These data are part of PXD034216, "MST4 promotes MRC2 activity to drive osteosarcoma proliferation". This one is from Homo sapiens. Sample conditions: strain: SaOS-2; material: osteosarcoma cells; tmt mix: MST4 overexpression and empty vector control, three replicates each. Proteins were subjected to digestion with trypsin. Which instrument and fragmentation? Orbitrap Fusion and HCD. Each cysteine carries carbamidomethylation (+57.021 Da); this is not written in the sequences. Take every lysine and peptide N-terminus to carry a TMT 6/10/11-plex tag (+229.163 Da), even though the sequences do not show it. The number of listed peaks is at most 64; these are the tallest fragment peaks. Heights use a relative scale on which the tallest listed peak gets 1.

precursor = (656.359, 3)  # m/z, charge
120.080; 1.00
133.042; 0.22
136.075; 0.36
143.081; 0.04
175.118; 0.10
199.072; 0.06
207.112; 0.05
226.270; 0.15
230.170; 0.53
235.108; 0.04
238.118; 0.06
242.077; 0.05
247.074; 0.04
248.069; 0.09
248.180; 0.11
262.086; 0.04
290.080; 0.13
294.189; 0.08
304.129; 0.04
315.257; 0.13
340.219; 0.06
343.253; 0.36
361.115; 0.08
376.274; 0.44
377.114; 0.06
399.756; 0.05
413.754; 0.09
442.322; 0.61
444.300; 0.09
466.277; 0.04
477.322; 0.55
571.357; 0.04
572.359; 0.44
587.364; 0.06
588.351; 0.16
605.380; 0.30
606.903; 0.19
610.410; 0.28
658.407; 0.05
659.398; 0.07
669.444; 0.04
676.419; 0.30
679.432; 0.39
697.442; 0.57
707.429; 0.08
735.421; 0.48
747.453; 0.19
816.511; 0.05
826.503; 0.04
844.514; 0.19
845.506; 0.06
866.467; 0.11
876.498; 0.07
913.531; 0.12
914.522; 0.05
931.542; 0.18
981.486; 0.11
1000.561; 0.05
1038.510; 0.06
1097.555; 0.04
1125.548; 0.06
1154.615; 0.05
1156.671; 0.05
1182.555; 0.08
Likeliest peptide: IVPASFSCEAAQTK - secure
Mods: only the fixed ones; Calculated monoisotopic mass: 1966.0599 Da; Bond coverage: 12 of 13; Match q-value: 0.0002; Source protein: Folliculin-interacting protein 1 (FNIP1, Q8TF40); Neutral mass: 1966.055 Da; Stretches of unproven order: P3-A4
Fragment assignments:
120.080; 1.00 = imm(F)
133.042; 0.22 = imm(C(cam))
136.075; 0.36 = none
143.081; 0.04 = int. AA
175.118; 0.10 = none
199.072; 0.06 = none
207.112; 0.05 = int. SF-CO
226.270; 0.15 = none
230.170; 0.53 = intact tag
235.108; 0.04 = int. SF
238.118; 0.06 = none
242.077; 0.05 = none
247.074; 0.04 = none
248.069; 0.09 = int. SC
248.180; 0.11 = none
262.086; 0.04 = int. CE-CO
290.080; 0.13 = int. CE
294.189; 0.08 = y(3)-H2O++
304.129; 0.04 = none
315.257; 0.13 = a(1)
340.219; 0.06 = none
343.253; 0.36 = b(1)
361.115; 0.08 = int. CEA
376.274; 0.44 = y(1)
377.114; 0.06 = int. SCE
399.756; 0.05 = none
413.754; 0.09 = none
442.322; 0.61 = b(2)
444.300; 0.09 = none
466.277; 0.04 = none
477.322; 0.55 = y(2)
571.357; 0.04 = none
572.359; 0.44 = none
587.364; 0.06 = y(3)-H2O
588.351; 0.16 = y(3)-NH3
605.380; 0.30 = y(3)
606.903; 0.19 = none
610.410; 0.28 = b(4)
658.407; 0.05 = y(4)-H2O
659.398; 0.07 = none
669.444; 0.04 = a(5)
676.419; 0.30 = y(4)
679.432; 0.39 = b(5)-H2O
697.442; 0.57 = b(5)
707.429; 0.08 = none
735.421; 0.48 = none
747.453; 0.19 = y(5)
816.511; 0.05 = a(6)
826.503; 0.04 = b(6)-H2O
844.514; 0.19 = b(6)
845.506; 0.06 = none
866.467; 0.11 = none
876.498; 0.07 = y(6)
913.531; 0.12 = b(7)-H2O
914.522; 0.05 = none
931.542; 0.18 = b(7)
981.486; 0.11 = none
1000.561; 0.05 = none
1038.510; 0.06 = none
1097.555; 0.04 = none
1125.548; 0.06 = none
1154.615; 0.05 = none
1156.671; 0.05 = none
1182.555; 0.08 = none